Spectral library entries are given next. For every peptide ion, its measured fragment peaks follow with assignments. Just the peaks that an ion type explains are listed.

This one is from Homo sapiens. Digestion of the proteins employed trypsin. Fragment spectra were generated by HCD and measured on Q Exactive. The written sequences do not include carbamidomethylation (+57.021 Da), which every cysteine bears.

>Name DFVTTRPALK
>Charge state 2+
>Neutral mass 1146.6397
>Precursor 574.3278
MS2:
mz 84.08 abund 18.7 imm(K-NH3); mz 86.10 abund 44.5 imm(L/I); mz 88.04 abund 10.7 a1; mz 120.08 abund 19.1 imm(F); mz 129.10 abund 20.0 y1-H2O; mz 130.09 abund 19.5 y1-NH3; mz 147.11 abund 30.1 y1; mz 201.12 abund 4.7 VT internal;
mz 235.11 abund 100.0 a2; mz 263.10 abund 70.7 b2; mz 362.17 abund 8.2 b3; mz 428.29 abund 9.1 y4; mz 443.28 abund 27.9 y8++; mz 516.81 abund 9.9 y9++; mz 685.42 abund 14.3 y6; mz 720.36 abund 6.4 b6;
mz 769.46 abund 6.2 y7-NH3; mz 786.48 abund 66.7 y7; mz 885.56 abund 38.9 y8; mz 1001.56 abund 10.7 b9
Est. probability: 99%